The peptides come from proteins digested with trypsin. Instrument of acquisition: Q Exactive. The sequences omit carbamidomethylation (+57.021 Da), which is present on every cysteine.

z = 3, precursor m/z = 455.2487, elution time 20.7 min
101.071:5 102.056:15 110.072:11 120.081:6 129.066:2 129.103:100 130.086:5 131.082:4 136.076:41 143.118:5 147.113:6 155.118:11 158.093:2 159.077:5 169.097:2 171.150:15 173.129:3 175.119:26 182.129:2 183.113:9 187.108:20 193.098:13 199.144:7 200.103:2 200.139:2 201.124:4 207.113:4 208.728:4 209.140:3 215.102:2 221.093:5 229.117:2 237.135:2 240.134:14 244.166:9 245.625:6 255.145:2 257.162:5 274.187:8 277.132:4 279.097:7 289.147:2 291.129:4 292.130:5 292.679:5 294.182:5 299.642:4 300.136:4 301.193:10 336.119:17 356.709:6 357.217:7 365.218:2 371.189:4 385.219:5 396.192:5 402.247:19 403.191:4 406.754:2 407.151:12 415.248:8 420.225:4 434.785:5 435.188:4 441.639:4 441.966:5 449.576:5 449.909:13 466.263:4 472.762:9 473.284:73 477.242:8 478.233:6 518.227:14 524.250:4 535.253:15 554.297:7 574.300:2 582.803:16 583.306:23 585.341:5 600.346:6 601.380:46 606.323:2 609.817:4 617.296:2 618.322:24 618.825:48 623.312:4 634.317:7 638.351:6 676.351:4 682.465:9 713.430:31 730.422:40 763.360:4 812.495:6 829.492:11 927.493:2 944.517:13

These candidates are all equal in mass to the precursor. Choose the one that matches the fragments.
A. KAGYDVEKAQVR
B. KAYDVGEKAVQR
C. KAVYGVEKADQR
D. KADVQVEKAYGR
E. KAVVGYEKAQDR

The answer is A. b and y ions matched to peaks: 20 for A, 13 for B, 4 for C, 4 for D and 4 for E.

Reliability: near certain, 99%
Assigned peaks:
- y4, 473.284
- y5, 601.380
- Imm-Y, 136.076
- y6, 730.422
- y1, 175.119
- y11++, 618.322
- y10++ isotope, 583.306
- DV-CO internal, 187.108
- y3, 402.247
- GYD internal, 336.119
- y10++, 582.803
- Imm-E, 102.056
- b5, 535.253
- b3-NH3, 240.134
- b5-NH3, 518.227
- GY-CO internal, 193.098
- y8, 944.517
- y7, 829.492
- y5++, 301.193
- y8++, 472.762
- b2-NH3, 183.113
- y2, 274.187
- y7++, 415.248
- b6, 634.317
- YD internal, 279.097
- y9++, 554.297
- y6-H2O++, 356.709
- parent-NH3+++, 449.576
- GY internal, 221.093
- AGY internal, 292.130
- Imm-Q, 101.071
- y5-NH3++, 292.679
- y3-NH3, 385.219
- b3, 257.162
- b4, 420.225
- VE-CO internal, 201.124
- y11-NH3++, 609.817
- b7, 763.360
- GYDV internal, 435.188
- AQ internal, 200.103
- b2, 200.139
- y1-NH3, 158.093
- a6, 606.323
- AG internal, 129.066
- y8-NH3, 927.493
- b6-NH3, 617.296
- VE internal, 229.117
- b2-H2O, 182.129
- DV internal, 215.102